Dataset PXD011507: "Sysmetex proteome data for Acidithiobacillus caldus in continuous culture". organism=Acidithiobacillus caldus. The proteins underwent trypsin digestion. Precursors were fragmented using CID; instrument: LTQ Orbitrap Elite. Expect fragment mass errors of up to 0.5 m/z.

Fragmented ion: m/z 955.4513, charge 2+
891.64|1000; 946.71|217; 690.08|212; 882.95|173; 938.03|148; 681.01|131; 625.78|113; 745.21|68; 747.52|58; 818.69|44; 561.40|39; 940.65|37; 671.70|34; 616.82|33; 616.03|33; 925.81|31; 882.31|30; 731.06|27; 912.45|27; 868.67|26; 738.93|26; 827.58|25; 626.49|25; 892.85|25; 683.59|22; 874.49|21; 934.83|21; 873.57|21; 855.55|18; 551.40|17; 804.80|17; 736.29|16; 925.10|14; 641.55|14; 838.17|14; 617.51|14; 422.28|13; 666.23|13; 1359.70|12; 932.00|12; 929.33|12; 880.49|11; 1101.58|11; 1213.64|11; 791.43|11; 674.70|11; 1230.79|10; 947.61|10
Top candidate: SISEDEGRRAEEEFQK, almost certain
Modifications: none
Molecular formula: C78H124N24O32
Explained intensity: 26%
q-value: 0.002
Species: Acidithiobacillus caldus
Residues the ladder does not order: S1-E4, G7-R8, R9-E13, F14-K16
Fragment annotation:
- 422.28: y3
- 625.78: y10^2+
- 681.01: y11-18^2+
- 690.08: y11^2+
- 747.52: y12^2+
- 874.49: b8
- 946.71: prec-18^2+